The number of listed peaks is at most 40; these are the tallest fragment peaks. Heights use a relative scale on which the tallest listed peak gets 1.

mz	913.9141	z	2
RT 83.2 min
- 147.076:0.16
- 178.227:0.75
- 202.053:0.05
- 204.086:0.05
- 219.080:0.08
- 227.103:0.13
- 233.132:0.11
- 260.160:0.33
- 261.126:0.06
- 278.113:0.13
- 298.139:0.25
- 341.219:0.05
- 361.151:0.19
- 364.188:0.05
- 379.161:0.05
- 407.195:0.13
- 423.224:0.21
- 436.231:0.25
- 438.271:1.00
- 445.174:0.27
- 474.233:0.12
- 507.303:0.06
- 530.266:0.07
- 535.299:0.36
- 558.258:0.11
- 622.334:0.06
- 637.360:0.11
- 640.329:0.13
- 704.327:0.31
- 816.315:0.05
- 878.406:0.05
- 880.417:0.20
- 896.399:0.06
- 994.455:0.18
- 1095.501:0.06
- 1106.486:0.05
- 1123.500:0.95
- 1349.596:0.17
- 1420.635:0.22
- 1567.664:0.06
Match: AQVHVSEEGGEPEAM[Oxidation]LQ (confidence 0.99)
Modifications: oxidation on M15
Calculated monoisotopic mass: 1825.8152 Da
Error: -0.9 ppm
Bond coverage: 11 of 16
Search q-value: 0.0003
Taxon: Mus musculus
Matched peaks:
- 147.076:0.16 (y1)
- 178.227:0.75 (none)
- 202.053:0.05 (none)
- 204.086:0.05 (none)
- 219.080:0.08 (AM[Oxidation] internal)
- 227.103:0.13 (EP internal)
- 233.132:0.11 (M[Oxidation]L-CO internal)
- 260.160:0.33 (y2)
- 261.126:0.06 (M[Oxidation]L internal)
- 278.113:0.13 (none)
- 298.139:0.25 (PEA internal)
- 341.219:0.05 (none)
- 361.151:0.19 (none)
- 364.188:0.05 (none)
- 379.161:0.05 (none)
- 407.195:0.13 (y3)
- 423.224:0.21 (none)
- 436.231:0.25 (b4)
- 438.271:1.00 (none)
- 445.174:0.27 (PEAM[Oxidation] internal)
- 474.233:0.12 (none)
- 507.303:0.06 (a5)
- 530.266:0.07 (none)
- 535.299:0.36 (b5)
- 558.258:0.11 (PEAM[Oxidation]L internal)
- 622.334:0.06 (b6)
- 637.360:0.11 (none)
- 640.329:0.13 (y6-CH4SO)
- 704.327:0.31 (y6)
- 816.315:0.05 (none)
- 878.406:0.05 (y16++)
- 880.417:0.20 (b8)
- 896.399:0.06 (none)
- 994.455:0.18 (b10)
- 1095.501:0.06 (a11)
- 1106.486:0.05 (none)
- 1123.500:0.95 (b11)
- 1349.596:0.17 (b13)
- 1420.635:0.22 (b14)
- 1567.664:0.06 (b15)

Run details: The sample derives from Mus musculus. Sample details: strain: TSGFP trophoblast stem cell line; material: trophoblast stem cells; genotype: Tbl1x-3xFlag overexpression; treatment: PD0325901; dose: 3 µM; extract: anti-FLAG co-immunoprecipitation of nuclear extract, on-bead digest; method: Orbitrap Fusion Lumos. Proteins were cut into peptides with trypsin. The peptide ions were fragmented by HCD.